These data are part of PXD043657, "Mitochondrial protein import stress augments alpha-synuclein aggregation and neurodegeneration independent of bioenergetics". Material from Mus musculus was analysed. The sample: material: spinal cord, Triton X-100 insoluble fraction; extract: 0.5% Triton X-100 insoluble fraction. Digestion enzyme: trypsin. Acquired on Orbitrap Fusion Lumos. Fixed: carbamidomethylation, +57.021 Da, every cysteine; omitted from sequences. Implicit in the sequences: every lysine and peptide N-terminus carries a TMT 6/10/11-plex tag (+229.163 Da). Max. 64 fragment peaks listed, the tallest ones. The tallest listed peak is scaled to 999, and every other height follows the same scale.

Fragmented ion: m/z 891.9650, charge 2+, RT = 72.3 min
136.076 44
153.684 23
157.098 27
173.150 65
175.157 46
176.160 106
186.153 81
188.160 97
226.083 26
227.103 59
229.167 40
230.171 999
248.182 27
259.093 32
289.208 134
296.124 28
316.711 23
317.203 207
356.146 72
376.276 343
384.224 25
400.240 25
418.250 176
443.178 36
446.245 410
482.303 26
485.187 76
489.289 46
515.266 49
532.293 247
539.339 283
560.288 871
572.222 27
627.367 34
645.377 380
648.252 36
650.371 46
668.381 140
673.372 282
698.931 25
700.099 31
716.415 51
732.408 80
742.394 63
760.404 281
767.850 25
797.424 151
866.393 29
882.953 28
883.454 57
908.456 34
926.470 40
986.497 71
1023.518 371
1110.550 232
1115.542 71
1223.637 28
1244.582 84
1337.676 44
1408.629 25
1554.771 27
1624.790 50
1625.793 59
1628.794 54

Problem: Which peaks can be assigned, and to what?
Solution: 376.276 is y1, 539.339 is y2, 668.381 is y3, 797.424 is y4, 926.470 is y5, 1023.518 is y6, 1110.550 is y7, 1223.637 is y8, 1337.676 is y9, 317.203 is b1, 446.245 is b2, 560.288 is b3, 673.372 is b4, 760.404 is b5, 986.497 is b7, 1115.542 is b8, 1244.582 is b9, 650.371 is y3-H2O, 908.456 is y5-H2O, 742.394 is b5-H2O, 289.208 is a1, 418.250 is a2, 532.293 is a3, 645.377 is a4, 732.408 is a5, 882.953 is parent-H2O^2, 883.454 is parent-NH3^2, 227.103 is internal-PE, 259.093 is internal-EE, 356.146 is internal-PEE, 443.178 is internal-SPEE, 485.187 is internal-PEEE, 648.252 is internal-PEEEY, 136.076 is Y immonium, 230.171 is whole tag

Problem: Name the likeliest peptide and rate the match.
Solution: SENISPEEEYK
Estimated confidence: 99%

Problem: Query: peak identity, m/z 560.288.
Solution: m/z 560.288 represents b3, namely the first 3 residues (SEN), charge 1+.

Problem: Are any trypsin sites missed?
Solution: It has none.

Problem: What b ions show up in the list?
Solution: b1, b2, b3, b4, b5, b7, b8 and b9.

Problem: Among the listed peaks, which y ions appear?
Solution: y1, y2, y3, y4, y5, y6, y7, y8 and y9.